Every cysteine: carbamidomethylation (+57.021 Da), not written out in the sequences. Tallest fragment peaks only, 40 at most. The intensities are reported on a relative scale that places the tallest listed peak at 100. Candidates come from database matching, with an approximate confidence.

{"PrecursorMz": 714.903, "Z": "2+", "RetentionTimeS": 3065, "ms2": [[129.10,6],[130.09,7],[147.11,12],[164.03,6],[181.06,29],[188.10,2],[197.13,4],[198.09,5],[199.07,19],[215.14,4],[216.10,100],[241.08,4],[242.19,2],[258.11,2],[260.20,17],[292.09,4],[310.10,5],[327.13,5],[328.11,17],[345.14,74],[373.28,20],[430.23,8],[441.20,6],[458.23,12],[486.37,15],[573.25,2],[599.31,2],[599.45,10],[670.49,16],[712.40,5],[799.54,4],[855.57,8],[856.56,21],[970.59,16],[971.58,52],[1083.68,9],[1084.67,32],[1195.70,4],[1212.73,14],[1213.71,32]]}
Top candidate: SQEIDGQ[Deamidated]ALLLLK (almost certain, 99%)
PTMs: deamidation on Q7
Calculated monoisotopic mass: 1427.7872 Da
Matched intensity: 82%
Bond coverage: 11 of 12
Precursor neutral mass: 1427.791 Da
Residues the ladder does not order: S1-Q2
Ion assignments: 129.10 (y1-H2O); 130.09 (y1-NH3); 147.11 (y1); 188.10 (a2); 198.09 (b2-H2O); 199.07 (b2-NH3); 216.10 (b2); 242.19 (y2-H2O); 258.11 (int. QE); 260.20 (y2); 327.13 (b3-H2O); 328.11 (b3-NH3); 345.14 (b3); 373.28 (y3); 430.23 (a4); 441.20 (b4-NH3); 458.23 (b4); 486.37 (y4); 573.25 (b5); 599.45 (y5); 670.49 (y6); 799.54 (y7); 856.56 (y8); 971.58 (y9); 1084.67 (y10); 1195.70 (y11-H2O); 1213.71 (y11)

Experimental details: In terms of species, the sample is from Homo sapiens. Enzymatic digestion was performed using trypsin. How were the ions fragmented? By HCD.